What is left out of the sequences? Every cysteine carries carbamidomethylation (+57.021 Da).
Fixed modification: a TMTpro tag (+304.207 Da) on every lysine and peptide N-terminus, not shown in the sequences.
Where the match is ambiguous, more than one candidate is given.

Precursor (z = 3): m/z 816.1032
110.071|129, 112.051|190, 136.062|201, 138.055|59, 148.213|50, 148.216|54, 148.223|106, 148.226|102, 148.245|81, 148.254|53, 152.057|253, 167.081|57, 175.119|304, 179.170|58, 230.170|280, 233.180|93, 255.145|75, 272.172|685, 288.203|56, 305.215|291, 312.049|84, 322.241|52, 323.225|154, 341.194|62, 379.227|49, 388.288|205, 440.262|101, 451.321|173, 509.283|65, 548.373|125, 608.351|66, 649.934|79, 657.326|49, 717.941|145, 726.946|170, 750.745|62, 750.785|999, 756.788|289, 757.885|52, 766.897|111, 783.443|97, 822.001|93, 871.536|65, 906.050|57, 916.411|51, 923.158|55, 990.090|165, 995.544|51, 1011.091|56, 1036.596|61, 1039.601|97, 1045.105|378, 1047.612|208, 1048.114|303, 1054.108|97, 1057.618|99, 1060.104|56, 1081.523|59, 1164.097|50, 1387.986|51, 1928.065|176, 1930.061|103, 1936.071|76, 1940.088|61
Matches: {"KKEQSEVS[+79.9663]VS[+79.9663]PR": "high, 99%"}
Theoretical neutral mass: 2445.2851 Da
Precursor mass error: +1.1 ppm
Bond coverage: 5 of 11
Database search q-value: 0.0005
Source protein: Arginine/serine-rich coiled-coil protein 2 (RSRC2, Q7L4I2)
Protein's organism: Homo sapiens
Neutral mass: 2445.288 Da
Fragment annotation: 272.17 -> y2, 175.12 -> y1, 305.22 -> cleaved tag, 440.26 -> y4-H3PO4, 783.44 -> precursor-H3PO4³⁺, 822.00 -> b6²⁺, 649.93 -> b3²⁺, 255.15 -> y2-NH3, 871.54 -> b7²⁺, 341.19 -> y3-H3PO4, 906.05 -> b8-H3PO4²⁺

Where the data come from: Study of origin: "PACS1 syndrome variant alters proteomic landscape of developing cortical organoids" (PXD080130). Species sampled: Homo sapiens. Conditions of this sample: material: cortical organoids. Proteins were cut into peptides with trypsin. Acquisition: HCD on Orbitrap Fusion Lumos.